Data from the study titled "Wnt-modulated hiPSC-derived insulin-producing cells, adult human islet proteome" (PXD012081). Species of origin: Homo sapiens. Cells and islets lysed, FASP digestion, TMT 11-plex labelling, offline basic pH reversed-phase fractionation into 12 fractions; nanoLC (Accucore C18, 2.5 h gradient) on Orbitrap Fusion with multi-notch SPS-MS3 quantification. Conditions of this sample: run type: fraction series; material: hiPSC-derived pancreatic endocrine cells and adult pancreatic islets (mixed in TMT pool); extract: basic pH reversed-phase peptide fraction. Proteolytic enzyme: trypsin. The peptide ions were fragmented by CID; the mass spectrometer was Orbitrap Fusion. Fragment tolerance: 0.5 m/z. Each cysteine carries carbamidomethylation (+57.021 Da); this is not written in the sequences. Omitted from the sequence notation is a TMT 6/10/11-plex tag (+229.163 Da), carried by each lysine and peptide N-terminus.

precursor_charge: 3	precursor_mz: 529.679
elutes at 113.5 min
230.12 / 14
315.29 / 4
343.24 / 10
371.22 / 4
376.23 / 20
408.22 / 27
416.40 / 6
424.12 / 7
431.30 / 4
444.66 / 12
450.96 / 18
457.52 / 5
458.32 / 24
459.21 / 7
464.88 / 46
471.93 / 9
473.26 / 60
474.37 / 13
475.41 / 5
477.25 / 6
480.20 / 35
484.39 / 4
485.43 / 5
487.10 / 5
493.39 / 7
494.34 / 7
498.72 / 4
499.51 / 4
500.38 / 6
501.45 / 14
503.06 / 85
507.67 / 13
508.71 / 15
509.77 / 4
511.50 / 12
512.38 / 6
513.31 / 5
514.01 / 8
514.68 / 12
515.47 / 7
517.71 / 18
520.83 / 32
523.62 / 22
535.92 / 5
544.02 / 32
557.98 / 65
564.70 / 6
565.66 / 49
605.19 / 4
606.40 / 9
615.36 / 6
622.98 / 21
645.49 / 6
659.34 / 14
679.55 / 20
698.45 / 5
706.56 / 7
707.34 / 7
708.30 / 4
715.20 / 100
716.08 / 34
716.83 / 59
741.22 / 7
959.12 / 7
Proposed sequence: LDKIWPK [0.50] or IDKIWPK [0.50]
Mass alone cannot separate the I and L versions.
What each peak is (first sequence): 315.29: a1; 343.24: b1; 376.23: y1; 408.22: b3^2+; 458.32: b2; 459.21: b2 iso1; 464.88: b4^2+; 473.26: y2; 474.37: y2 iso1; 523.62: precursor-H2O^3+; 557.98: b5^2+; 565.66: y5^2+; 606.40: b6^2+; 622.98: y6^2+; 659.34: y3